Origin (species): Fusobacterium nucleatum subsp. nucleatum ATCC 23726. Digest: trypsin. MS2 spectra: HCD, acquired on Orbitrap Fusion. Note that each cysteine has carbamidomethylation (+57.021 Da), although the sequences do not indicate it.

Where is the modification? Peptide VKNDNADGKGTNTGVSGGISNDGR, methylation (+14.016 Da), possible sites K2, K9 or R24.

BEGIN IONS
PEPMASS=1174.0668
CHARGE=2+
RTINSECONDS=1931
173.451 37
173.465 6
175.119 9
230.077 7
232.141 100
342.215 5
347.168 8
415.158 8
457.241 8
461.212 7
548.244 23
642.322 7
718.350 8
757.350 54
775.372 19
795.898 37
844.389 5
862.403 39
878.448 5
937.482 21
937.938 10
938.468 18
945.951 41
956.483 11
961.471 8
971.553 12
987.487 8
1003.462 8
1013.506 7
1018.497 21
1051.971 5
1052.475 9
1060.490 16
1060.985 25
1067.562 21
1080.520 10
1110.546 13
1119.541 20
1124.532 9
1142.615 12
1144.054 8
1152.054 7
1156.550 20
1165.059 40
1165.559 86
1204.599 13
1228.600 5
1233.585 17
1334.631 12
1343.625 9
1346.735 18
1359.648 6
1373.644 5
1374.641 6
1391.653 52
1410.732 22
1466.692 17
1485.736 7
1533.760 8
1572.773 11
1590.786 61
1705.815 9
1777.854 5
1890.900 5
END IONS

Site assignment: K9 (VKNDNADGK(me)GTNTGVSGGISNDGR). Ion(s) y17 2+ at 795.898, y20 2+ at 945.951 and y17 at 1590.786: match for K9, no match for K2. Ion(s) y2 at 232.141, y9 at 862.403 and y15 at 1391.653: match for K9, no match for R24.

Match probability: 90%
Marked peaks:
* 175.119 = y1
* 232.141 = y2
* 347.168 = y3
* 461.212 = y4
* 548.244 = y5
* 718.350 = y7
* 775.372 = y8
* 862.403 = y9
* 961.471 = y10
* 1018.497 = y11
* 1119.541 = y12
* 1233.585 = y13
* 1334.631 = y14
* 1391.653 = y15
* 1533.760 = y16
* 1590.786 = y17
* 795.898 = y17 2+
* 1705.815 = y18
* 1890.900 = y20
* 945.951 = y20 2+
* 1003.462 = y21 2+
* 1060.490 = y22 2+
* 1124.532 = y23 2+
* 342.215 = b3
* 457.241 = b4
* 642.322 = b6
* 757.350 = b7
* 956.483 = b9
* 1013.506 = b10
* 1228.600 = b12
* 1485.736 = b15
* 1572.773 = b16
* 844.389 = y9-H2O
* 1373.644 = y15-H2O
* 1051.971 = y22-NH3 2+
* 938.468 = b9-H2O
* 1165.059 = p-H2O 2+
* 1165.559 = p-NH3 2+
* 230.077 = int. ND
* 415.158 = int. NDNA
* 1052.475 = y22-NH3 2+ M+1
* 1060.985 = y22 2+ M+1
* 1374.641 = y15-H2O M+1